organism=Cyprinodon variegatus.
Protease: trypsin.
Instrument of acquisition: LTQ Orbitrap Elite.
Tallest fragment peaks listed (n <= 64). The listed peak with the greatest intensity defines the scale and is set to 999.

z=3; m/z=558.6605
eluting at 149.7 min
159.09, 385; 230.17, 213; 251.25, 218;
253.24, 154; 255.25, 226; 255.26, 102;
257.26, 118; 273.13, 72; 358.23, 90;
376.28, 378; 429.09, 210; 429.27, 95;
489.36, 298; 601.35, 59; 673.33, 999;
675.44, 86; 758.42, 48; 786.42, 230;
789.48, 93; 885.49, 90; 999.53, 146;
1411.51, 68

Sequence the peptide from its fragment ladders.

Precursor neutral mass is 1672.960 Da (m/z 558.6605, charge state 3+).

y ladder (C-terminus first), start = water + proton (19.018):
y1 376.28: +357.26 = K(+229.16)
y2 489.36: +113.08 = L/I
y3 675.44: +186.08 = W
y4 789.48: +114.04 = N
MH+ exceeds the last y ion by 884.49, corresponding to an unassigned stretch

b ladder, read from the N-terminal end, beginning with a proton (1.007):
b1 358.23: +357.22 = Q with the terminal +229.16
b2 429.27: +71.04 = A
b4 673.33: +244.06 = perhaps D + E (order unknown)
b5 786.42: +113.09 = L/I
b6 885.49: +99.07 = V
b7 999.53: +114.04 = N
From: last b ion; to: whole peptide (MH+ - H2O); difference: 656.43 = an unassigned stretch

Together the steps give [+229.1629]-QA{244.06}LVNWLK[+229.1629], with each open stretch written as its mass. Each L may be isoleucine.

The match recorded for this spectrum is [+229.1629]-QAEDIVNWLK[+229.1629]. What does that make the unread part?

The gap of 244.06 is ED, calculated 244.070.
Peptide mass: 1672.955 Da (calculated).

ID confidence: high, 99%
Ions assigned: b4 at 673.33, imm W at 159.09, y1 at 376.28, y2 at 489.36, b5 at 786.42, tag ion at 230.17, b7 at 999.53, b2 at 429.27, y4 at 789.48, b6 at 885.49, b1 at 358.23, y3 at 675.44, a5 at 758.42